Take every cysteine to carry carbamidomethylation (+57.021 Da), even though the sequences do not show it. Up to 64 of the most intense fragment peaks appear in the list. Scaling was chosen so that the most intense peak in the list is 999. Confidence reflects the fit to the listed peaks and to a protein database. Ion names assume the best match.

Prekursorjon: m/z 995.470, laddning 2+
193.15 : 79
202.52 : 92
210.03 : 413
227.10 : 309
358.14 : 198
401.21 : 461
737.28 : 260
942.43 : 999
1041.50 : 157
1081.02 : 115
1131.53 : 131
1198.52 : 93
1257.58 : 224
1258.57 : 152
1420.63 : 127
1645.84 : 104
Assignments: 401.21 is y3 +PER, 942.43 is y8, 1041.50 is y9 +V, 1257.58 is y11 +TD, 1420.63 is y12 +Y, 227.10 is internal-PE, 358.14 is internal-PEM, 737.28 is internal-PEMYTD
Proposed peptide: VIPEMYTDVPPMTDPER
Reliability: 90%
Modifications: none
Elemental formula: C87H136N20O29S2
Intensity explained: 70%
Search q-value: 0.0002
Observed mass: 1988.925 Da
Residues whose order the peaks leave open: V1-M5, T7-D8, P10-D14, P15-R17

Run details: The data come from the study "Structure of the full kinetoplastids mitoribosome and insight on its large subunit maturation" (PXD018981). Species in the dataset: Leishmania tarentolae and Trypanosoma cruzi cruzi. Digestion protease: trypsin. Measurements were performed with Q Exactive as the instrument.